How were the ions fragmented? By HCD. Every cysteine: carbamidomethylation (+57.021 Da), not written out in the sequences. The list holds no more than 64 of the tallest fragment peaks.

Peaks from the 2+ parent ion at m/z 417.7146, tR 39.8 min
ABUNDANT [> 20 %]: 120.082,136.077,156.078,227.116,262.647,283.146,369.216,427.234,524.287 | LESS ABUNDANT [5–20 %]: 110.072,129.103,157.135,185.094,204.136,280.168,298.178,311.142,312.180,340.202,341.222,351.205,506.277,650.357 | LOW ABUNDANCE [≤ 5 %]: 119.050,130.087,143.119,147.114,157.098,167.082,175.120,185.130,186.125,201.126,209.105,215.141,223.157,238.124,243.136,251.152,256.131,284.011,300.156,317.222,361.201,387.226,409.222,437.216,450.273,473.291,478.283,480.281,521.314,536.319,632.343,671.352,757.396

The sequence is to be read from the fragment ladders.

The precursor has m/z 417.7146 and charge 2+, which gives a neutral mass of 833.415 Da.

Take water plus a proton (19.018) as the start and read the y series from the C-terminus:
y1 156.078: +137.060 = H
y2 227.116: +71.038 = A
y3 340.202: +113.086 = L/I
y4 427.234: +87.032 = S
y5 524.287: +97.053 = P
y6 671.352: +147.065 = F
How far from the last y ion to MH+? 163.07 = Y

Assigned peptide YFPSLAH, theoretical mass 833.407 Da. Telling L from I takes more than these masses.

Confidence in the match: 99%
Fragment matches: 156.08 is y1, 227.12 is y2, 340.20 is y3, 427.23 is y4, 524.29 is y5, 262.65 is y5^2+, 671.35 is y6, 311.14 is b2, 209.11 is y2-H2O, 409.22 is y4-H2O, 506.28 is y5-H2O, 283.15 is a2, 157.10 is PS-CO internal, 157.14 is LA-CO internal, 167.08 is PS-H2O internal, 185.09 is PS internal, 185.13 is LA internal, 201.13 is SL internal, 280.17 is PSL-H2O internal, 298.18 is PSL internal, 369.22 is PSLA internal, 110.07 is immonium H, 120.08 is immonium F, 136.08 is immonium Y